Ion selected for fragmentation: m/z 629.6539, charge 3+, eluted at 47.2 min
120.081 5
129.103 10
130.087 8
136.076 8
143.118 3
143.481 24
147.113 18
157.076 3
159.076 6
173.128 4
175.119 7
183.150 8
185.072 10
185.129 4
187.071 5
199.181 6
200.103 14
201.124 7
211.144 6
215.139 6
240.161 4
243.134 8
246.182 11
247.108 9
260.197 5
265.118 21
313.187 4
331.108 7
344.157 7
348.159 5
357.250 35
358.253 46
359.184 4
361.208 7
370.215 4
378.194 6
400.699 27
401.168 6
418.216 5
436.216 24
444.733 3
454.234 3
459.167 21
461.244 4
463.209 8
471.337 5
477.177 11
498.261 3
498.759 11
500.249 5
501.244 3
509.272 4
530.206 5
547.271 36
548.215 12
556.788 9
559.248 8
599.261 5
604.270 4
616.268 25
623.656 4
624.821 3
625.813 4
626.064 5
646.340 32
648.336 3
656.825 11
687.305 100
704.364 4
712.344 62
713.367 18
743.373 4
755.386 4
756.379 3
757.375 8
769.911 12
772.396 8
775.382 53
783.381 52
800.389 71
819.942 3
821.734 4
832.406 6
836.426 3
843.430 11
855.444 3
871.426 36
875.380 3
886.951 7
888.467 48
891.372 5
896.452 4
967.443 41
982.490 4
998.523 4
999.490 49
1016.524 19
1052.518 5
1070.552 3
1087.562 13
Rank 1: RSE[Carbamidomethyl]ADALAQLEVGEDVK
How sure: low, 40%
Other candidates: [Carbamidomethyl]-RSEADALAQLEVGEDVK [very low, 20%]; RSEAD[Carbamidomethyl]ALAQLEVGEDVK [very low, 5%]
Labelled peaks for the leading candidate: y1-H2O at 129.103, y1-NH3 at 130.087, y1 at 147.113, internal AD-CO at 159.076, internal AL at 185.129, internal AD at 187.071, internal AQ at 200.103, internal LE-CO at 215.139, internal LE at 243.134, y2 at 246.182, internal LAQ at 313.187, b6++ at 344.157, y3 at 361.208, b7++ at 400.699, internal VGED at 401.168, b8++ at 436.216, y8++ at 444.733, b9++ at 500.249, b4 at 501.244, y5 at 547.271, b10++ at 556.788, b5 at 616.268, y6 at 646.340, b6 at 687.305, y7-H2O at 757.375, a7 at 772.396, y7 at 775.382, b7 at 800.389, a8 at 843.430, b8 at 871.426, y8 at 888.467, y9-H2O at 998.523, b9 at 999.490, y9 at 1016.524, y10 at 1087.562

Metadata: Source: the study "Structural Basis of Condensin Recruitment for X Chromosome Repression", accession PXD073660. Biological source: Caenorhabditis elegans. Recombinant proteins cross-linked with 0.5 mM BS3, cross-linked bands excised from SDS-PAGE, in-gel trypsin digest; Vanquish Neo with 50 cm µPAC Neo column, 60 min gradient; Orbitrap Ascend DDA, stepped HCD. Recorded for this sample: treatment: BS3 cross-linking; dose: 0.5 mM BS3; extract: in-gel trypsin digest of cross-linked bands. The sample was digested using trypsin. Data were collected on Orbitrap Ascend.